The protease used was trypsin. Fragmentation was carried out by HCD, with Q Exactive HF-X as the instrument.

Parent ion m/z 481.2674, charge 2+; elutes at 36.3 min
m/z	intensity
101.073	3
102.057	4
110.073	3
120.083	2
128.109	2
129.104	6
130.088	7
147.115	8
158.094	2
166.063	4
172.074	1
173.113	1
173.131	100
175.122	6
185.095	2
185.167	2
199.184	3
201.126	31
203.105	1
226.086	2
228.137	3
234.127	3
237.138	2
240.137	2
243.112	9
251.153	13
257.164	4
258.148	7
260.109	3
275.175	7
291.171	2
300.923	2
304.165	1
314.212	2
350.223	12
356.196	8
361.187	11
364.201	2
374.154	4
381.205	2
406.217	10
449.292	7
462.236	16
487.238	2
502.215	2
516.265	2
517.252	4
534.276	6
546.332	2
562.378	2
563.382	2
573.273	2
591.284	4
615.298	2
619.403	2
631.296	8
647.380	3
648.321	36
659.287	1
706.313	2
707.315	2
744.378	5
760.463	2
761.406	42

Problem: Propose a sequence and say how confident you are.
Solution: {"SLINQMQK": "99%"}

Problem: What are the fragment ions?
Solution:
- y1 +K, 147.115
- y2 +Q, 275.175
- y3 +M, 406.217
- y4 +Q, 534.276
- y5 +N, 648.321
- y6 +I, 761.406
- y6^2, 381.205
- b2 +SL, 201.126
- b3 +I, 314.212
- y1-H2O, 129.104
- y1-NH3, 130.088
- y2-H2O, 257.164
- y2-NH3, 258.148
- y4-H2O, 516.265
- y4-NH3, 517.252
- y5-NH3, 631.296
- y6-NH3, 744.378
- a2, 173.131
- int IN, 228.137
- int NQ, 243.112
- int QM, 260.109
- int INQ, 356.196
- int NQM, 374.154
- int INQM, 487.238
- int NQMQ, 502.215
- imm. Q, 101.073
Likely also present: IHVVLGNDETGER [z=3] - y1 175.122, b2 251.153, y2 304.165, b3 350.223, y3 361.187, b4 449.292, y4 462.236, b5 562.378, y5 591.284, b6 619.403, y6 706.313